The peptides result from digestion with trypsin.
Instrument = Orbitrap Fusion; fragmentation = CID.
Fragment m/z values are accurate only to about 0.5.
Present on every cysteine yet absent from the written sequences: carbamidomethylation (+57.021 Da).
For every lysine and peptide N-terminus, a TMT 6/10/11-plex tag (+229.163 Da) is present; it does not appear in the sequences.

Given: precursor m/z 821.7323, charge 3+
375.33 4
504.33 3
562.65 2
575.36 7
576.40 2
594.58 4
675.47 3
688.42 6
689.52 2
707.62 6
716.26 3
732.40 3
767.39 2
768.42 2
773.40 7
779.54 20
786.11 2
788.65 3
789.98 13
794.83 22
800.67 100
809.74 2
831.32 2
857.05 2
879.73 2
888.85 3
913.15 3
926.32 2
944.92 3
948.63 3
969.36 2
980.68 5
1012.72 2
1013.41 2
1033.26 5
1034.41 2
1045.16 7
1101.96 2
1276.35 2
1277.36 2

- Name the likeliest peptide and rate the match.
  QM(ox)VQVSDQDM(ox)NTHLAEISR [secure, 99%]

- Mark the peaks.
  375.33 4 y3
504.33 3 y4
562.65 2 ?
575.36 7 y5
576.40 2 ?
594.58 4 y10 2+
675.47 3 ?
688.42 6 y6
689.52 2 y6 iso1
707.62 6 ?
716.26 3 ?
732.40 3 b4
767.39 2 ?
768.42 2 ?
773.40 7 y13 2+
779.54 20 ?
786.11 2 ?
788.65 3 ?
789.98 13 ?
794.83 22 ?
800.67 100 ?
809.74 2 ?
831.32 2 b5
857.05 2 ?
879.73 2 ?
888.85 3 ?
913.15 3 ?
926.32 2 ?
944.92 3 b14 2+
948.63 3 ?
969.36 2 ?
980.68 5 ?
1012.72 2 ?
1013.41 2 ?
1033.26 5 ?
1034.41 2 ?
1045.16 7 ?
1101.96 2 ?
1276.35 2 ?
1277.36 2 ?

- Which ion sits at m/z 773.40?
  m/z 773.40 is identified as y13 2+, representing the last 13 residues (DQDMNTHLAEISR), charge 2+.

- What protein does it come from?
  Plexin-B2 (PLXNB2, O15031), residues 1761 to 1779.

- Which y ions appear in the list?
  y3, y4, y5, y6, y10 and y13.

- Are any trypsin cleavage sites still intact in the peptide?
  None.